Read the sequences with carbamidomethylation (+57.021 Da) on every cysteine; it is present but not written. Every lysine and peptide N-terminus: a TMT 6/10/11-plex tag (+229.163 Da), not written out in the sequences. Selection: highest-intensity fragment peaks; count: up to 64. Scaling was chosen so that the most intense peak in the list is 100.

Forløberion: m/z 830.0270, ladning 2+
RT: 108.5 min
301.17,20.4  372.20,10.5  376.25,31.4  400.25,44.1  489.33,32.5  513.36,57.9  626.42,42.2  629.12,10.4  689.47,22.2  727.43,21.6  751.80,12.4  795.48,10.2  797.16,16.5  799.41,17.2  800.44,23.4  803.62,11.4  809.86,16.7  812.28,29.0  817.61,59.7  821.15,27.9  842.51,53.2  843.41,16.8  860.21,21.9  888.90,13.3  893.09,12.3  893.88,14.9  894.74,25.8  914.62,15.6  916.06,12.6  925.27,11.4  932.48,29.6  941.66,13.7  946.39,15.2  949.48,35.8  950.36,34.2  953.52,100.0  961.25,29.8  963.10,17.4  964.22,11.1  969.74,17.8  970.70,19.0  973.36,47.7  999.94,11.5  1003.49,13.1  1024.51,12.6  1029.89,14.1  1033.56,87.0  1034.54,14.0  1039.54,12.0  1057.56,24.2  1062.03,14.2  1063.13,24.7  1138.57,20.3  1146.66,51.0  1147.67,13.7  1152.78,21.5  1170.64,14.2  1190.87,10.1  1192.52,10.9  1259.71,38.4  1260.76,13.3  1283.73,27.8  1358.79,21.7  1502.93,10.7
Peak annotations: 301.17: b_1+, 372.20: a_2+, 376.25: y_1+, 400.25: b_2+, 489.33: y_2+, 513.36: b_3+, 626.42: b_4+, 689.47: y_4+, 727.43: b_5+, 800.44: y_5-NH3+, 817.61: y_5+, 821.15: parent-H2O++, 842.51: b_6+, 843.41: b_6+ M+1, 932.48: y_6+, 953.52: b_7-NH3+, 970.70: b_7+, 1033.56: y_7+, 1034.54: y_7+ M+1, 1039.54: b_8-H2O+, 1057.56: b_8+, 1146.66: y_8+, 1147.67: y_8+ M+1, 1170.64: b_9+, 1259.71: y_9+, 1260.76: y_9+ M+1, 1283.73: b_10+, 1358.79: y_10+
Assignment: AVLITDQSILK
Confidence in the match: high
Mods: only the fixed ones; Chemical formula: C70[13C]8H137N15[15N]2O21; Monoisotopic mass: 1658.0384 Da; Intensity explained: 59%; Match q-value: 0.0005; Protein's organism: Homo sapiens

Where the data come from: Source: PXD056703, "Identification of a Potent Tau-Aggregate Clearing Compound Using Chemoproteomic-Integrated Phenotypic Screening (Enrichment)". In terms of species, the sample is from Homo sapiens. Experimental condition: strain: SH-SY5Y; material: cell lysate; extract: streptavidin enrichment of probe-labelled proteins. The proteins were cleaved with trypsin. Which instrument and fragmentation? Orbitrap Fusion Lumos and CID. Fragment m/z values are accurate only to about 0.5.